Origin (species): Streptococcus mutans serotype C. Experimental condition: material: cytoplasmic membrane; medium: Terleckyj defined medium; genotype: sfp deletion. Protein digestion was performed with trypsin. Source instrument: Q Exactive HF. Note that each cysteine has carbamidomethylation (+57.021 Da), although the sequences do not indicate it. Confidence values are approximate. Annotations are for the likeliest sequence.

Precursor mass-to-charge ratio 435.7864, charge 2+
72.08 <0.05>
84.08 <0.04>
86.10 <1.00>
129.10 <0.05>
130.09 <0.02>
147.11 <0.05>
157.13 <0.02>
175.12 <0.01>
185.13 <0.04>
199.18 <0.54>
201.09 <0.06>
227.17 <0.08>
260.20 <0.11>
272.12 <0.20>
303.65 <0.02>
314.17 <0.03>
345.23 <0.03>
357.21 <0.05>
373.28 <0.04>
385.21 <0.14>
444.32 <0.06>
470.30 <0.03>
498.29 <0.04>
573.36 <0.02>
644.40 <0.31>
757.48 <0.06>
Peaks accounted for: 147.11 (y1 +K); 260.20 (y2 +L); 373.28 (y3 +L); 444.32 (y4 +A); 573.36 (y5 +E); 644.40 (y6 +A); 757.48 (y7 +I); 227.17 (b2 +LI); 498.29 (b5 +AEA); 129.10 (y1-H2O); 130.09 (y1-NH3); 199.18 (a2); 470.30 (a5); 157.13 (IA-CO internal); 185.13 (IA internal); 201.09 (AE internal); 272.12 (AEA internal); 314.17 (IAE internal); 385.21 (IAEA internal); 84.08 (Imm-K-NH3); 86.10 (Imm-L/I)
Best match: LIAEALLK
Certainty: 99%
Modifications: none; Calculated mass: 869.5586 Da; Error: -0.4 ppm; Bonds covered: 7 of 7; Precursor neutral mass: 869.558 Da